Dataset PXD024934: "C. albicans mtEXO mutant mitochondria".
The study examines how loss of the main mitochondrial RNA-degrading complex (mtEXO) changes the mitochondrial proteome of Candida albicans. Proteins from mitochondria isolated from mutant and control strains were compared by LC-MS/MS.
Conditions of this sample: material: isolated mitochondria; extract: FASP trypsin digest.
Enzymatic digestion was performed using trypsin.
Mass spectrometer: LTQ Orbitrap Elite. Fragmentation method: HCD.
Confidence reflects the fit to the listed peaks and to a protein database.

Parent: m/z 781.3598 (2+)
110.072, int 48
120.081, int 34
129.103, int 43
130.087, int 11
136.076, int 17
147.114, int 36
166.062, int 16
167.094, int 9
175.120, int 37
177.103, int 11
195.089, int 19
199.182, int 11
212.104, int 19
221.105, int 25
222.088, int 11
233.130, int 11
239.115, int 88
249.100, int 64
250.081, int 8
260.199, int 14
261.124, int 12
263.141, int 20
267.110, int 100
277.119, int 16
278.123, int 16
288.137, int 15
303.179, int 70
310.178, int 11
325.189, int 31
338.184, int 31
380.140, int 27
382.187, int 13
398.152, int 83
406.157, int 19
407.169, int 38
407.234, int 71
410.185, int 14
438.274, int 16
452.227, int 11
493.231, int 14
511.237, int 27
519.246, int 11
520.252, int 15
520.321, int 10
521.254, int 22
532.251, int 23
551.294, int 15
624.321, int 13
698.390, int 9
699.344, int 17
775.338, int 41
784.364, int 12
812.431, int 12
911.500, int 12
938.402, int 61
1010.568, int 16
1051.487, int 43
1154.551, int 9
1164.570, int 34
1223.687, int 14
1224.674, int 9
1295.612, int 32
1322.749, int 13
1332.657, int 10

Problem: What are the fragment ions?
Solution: 175.120 -> y1 +R, 303.179 -> y2 +Q, 532.251 -> y4 +ND, 775.338 -> y7 +GAD, 938.402 -> y8 +Y, 1051.487 -> y9 +L, 1164.570 -> y10 +L, 1295.612 -> y11 +M, 267.110 -> b2 +EH, 398.152 -> b3 +M, 511.237 -> b4 +L, 624.321 -> b5 +L, 249.100 -> b2-18, 380.140 -> b3-18, 239.115 -> a2, 110.072 -> H immonium, 136.076 -> Y immonium

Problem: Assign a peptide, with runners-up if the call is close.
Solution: EHMLLYGADNDQR
Chance of being right: 99%
Looks chimeric with: THVNVVVIGHVDSGK (2+, m/z 780.93): 147.114 -> y1, 338.184 -> b3, 452.227 -> b4, 551.294 -> b5, 699.344 -> y7, 812.431 -> y8, 911.500 -> y9, 1010.568 -> y10, 1223.687 -> y12, 1322.749 -> y13